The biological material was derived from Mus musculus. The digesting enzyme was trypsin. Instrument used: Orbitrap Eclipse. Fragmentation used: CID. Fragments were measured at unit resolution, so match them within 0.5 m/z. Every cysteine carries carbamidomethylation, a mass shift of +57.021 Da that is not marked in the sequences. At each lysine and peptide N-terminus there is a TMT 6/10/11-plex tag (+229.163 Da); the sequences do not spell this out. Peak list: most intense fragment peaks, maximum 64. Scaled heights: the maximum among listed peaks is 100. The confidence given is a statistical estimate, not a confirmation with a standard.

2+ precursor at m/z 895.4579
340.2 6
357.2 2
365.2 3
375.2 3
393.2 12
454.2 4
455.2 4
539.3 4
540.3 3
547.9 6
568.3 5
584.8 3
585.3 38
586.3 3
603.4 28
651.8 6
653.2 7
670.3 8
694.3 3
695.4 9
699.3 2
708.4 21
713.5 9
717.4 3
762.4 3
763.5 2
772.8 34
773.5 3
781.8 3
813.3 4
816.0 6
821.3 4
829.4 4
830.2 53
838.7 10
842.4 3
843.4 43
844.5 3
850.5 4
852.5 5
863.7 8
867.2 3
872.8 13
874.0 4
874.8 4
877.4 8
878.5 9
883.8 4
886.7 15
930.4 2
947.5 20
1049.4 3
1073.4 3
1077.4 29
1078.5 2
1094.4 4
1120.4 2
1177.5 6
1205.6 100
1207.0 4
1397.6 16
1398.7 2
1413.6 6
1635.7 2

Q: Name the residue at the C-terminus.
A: Residue: leucine or isoleucine (L/I).

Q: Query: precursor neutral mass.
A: Neutral mass: 1788.901 Da; formula: (m/z − 1.00728) × 2.

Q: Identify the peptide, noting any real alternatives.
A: YPYW(kyn)PHQPIENL (prob. 0.90)

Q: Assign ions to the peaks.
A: {"y3": 375.2, "y5": 585.3, "y6": 713.5, "y7": 850.5, "y8": 947.5, "y11": 1397.6, "b1": 393.2, "b3": 653.2, "b4": 843.4, "b6": 1077.4, "b7": 1205.6, "b7^2+": 603.4, "b9^2+": 708.4, "b10^2+": 772.8, "b11^2+": 830.2, "y3-H2O": 357.2, "y5-NH3": 568.3, "y6-H2O": 695.4, "y8-NH3": 930.4, "y9-NH3": 1120.4, "a1": 365.2, "a7": 1177.5, "precursor-H2O^2+": 886.7, "y5 isotope": 586.3, "b4 isotope": 844.5, "b6 isotope": 1078.5}

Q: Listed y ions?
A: y3, y5, y6, y7, y8 and y11.

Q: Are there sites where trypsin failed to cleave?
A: None present.

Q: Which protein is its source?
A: ATP synthase peripheral stalk subunit d, mitochondrial (Atp5pd, Q9DCX2), residues 150 to 161.

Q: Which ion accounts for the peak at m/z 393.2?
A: m/z 393.2 is identified as b1, representing the first residue (Y), charge 1+.